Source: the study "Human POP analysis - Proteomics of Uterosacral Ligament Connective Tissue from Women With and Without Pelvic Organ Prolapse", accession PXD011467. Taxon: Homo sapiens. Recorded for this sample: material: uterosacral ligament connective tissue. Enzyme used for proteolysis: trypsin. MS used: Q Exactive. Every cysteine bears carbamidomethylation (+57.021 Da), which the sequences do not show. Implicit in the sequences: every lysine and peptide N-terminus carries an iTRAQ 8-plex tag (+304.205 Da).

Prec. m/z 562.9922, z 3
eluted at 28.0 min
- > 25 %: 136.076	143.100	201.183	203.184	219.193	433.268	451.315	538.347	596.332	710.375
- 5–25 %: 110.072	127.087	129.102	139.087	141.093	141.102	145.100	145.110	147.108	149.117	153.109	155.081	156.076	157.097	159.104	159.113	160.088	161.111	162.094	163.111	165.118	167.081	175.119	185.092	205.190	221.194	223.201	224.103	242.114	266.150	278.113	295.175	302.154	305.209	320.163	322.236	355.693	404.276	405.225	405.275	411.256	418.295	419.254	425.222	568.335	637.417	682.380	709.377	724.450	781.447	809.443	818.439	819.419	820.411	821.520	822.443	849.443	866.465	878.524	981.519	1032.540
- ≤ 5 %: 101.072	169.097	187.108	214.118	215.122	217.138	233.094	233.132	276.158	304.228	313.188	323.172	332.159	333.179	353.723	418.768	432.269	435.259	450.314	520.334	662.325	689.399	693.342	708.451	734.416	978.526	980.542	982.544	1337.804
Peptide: QYNVGPSVSK
Confidence in the match: very high, 99%
Molecular formula: C61[13C]14H123N19[15N]2O22; Monoisotopic mass: 1685.9562 Da; Mass error: -0.8 ppm; Bonds covered: 9 of 9; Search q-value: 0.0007; Protein's organism: Homo sapiens; Precursor neutral mass: 1685.955 Da; Order not fixed by the main ion series: none
Fragment matches: b1 at 433.27 | b3 at 710.38 | y2 at 538.35 | y1 at 451.32 | imm Y at 136.08 | b2 at 596.33 | b5 at 866.47 | b4 at 809.44 | int. GPS-H2O at 224.10 | y4 at 724.45 | y3 at 637.42 | int. GPS at 242.11 | a4 at 781.45 | a2 at 568.34 | y6 at 878.52 | a3 at 682.38 | a1 at 405.28 | b7-H2O at 1032.54 | y5++ at 411.26 | b5-NH3 at 849.44 | imm Q at 101.07 | y4-H2O++ at 353.72 | y2-H2O at 520.33 | b3-NH3 at 693.34